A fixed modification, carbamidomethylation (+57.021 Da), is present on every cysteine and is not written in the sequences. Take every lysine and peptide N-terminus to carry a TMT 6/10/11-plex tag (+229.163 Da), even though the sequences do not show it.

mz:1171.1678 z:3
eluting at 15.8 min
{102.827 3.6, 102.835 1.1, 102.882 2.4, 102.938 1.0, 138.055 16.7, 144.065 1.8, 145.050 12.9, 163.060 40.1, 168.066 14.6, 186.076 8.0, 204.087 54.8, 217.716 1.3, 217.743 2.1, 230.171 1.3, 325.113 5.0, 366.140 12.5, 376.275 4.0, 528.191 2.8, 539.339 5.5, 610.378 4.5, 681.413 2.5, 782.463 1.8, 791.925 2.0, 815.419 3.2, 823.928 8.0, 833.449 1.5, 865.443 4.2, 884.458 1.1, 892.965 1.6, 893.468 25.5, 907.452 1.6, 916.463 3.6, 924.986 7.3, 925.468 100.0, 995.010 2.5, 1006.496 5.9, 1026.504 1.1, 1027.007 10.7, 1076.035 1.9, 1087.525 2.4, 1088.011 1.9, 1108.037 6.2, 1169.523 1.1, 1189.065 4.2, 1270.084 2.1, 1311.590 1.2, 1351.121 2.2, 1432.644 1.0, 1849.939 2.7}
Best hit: AM[+15.9949]SSN[+1864.6342]ETAAYK - 90%
Mods: oxidation on M2 and an N-glycan of composition HexNAc2Hex9 on N5
Error: +2.5 ppm
Explained intensity: 65%
Bonds covered: 5 of 10
From protein: dolichyl-diphosphooligosaccharide--protein glycotransferase (Stt3b, A0ABK0L9F4)
Organism: Rattus norvegicus
What each peak is:
- 138.055: HexNAc fragment
- 144.065: HexNAc fragment
- 168.066: HexNAc-2H2O
- 186.076: HexNAc-H2O
- 204.087: HexNAc
- 230.171: whole tag
- 366.140: HexHexNAc
- 376.275: y1
- 528.191: Hex2HexNAc
- 539.339: y2
- 610.378: y3
- 681.413: y4
- 782.463: y5
- 823.928: Y0^2
- 925.468: Y1^2
- 1027.007: Y2^2
- 1108.037: Y3^2
- 1189.065: Y4^2
- 1270.084: Y5^2
- 1849.939: Y1

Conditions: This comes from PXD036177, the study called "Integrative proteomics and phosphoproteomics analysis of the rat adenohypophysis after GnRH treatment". Species of origin: Rattus norvegicus. Digestion: trypsin. Data were collected with HCD fragmentation on Q Exactive HF.